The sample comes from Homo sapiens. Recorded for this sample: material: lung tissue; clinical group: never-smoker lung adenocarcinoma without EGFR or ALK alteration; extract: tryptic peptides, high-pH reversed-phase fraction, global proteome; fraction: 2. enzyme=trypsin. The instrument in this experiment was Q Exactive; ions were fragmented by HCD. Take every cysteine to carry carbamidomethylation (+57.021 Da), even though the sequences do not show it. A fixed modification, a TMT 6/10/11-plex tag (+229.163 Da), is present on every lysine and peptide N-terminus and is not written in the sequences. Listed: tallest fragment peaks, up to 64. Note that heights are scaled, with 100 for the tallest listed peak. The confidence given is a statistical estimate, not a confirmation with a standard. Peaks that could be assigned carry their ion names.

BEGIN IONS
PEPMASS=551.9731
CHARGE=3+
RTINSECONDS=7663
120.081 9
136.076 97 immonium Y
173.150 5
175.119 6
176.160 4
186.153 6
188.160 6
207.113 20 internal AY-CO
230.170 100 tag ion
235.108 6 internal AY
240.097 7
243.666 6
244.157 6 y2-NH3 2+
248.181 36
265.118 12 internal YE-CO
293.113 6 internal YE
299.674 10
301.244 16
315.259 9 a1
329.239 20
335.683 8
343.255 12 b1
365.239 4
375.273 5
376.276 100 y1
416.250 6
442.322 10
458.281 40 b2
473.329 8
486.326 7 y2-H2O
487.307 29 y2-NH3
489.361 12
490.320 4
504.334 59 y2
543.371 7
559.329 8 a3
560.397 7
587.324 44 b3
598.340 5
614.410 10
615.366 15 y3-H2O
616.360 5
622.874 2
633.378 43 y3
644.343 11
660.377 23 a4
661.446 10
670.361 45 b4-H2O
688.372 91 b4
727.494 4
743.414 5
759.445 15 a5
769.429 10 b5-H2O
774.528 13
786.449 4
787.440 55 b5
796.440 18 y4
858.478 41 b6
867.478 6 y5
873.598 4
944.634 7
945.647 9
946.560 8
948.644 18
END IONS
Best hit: LDETVAYEQK (prob. 0.99)
Mods: only the fixed ones; Monoisotopic mass: 1652.9027 Da; Precursor error: -3.2 ppm; Explained intensity: 74%; Cleavages seen: 9 of 9; Protein's organism: Homo sapiens; Observed mass: 1652.897 Da; Residues whose order the peaks leave open: none